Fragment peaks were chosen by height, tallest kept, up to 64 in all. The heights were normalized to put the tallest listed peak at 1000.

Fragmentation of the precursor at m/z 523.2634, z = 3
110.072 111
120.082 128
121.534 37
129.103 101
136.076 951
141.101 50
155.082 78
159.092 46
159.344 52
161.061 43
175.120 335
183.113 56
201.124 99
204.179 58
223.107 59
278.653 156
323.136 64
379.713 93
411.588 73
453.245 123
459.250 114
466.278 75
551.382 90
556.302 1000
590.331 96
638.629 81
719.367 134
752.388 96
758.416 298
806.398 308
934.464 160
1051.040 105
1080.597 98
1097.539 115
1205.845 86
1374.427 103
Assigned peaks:
mz,ion
110.072,imm(H)
120.082,imm(F)
136.076,imm(Y)
175.120,y1
183.113,internal SI-18
201.124,internal SI
278.653,y4^2
453.245,b5-18
459.250,y3
556.302,y4
719.367,y5
806.398,y6
934.464,y8
Peptide matches: {"QAASIYGASYPFHR": "fairly confident, 90%"}
PTMs: none
Chemical formula: C72H102N20O20
Mass error: +6.7 ppm
Share of listed intensity explained: 65%
Bonds covered: 6 of 13
Protein: Homeobox protein MSX-2 (MSX2, P35548)
Residues: 231-244
Observed mass: 1566.768 Da
Order not shown by the fragments: Q1-Y6, G7-A8, F12-H13

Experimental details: Sample species: Homo sapiens. For these spectra the fragmentation method was HCD.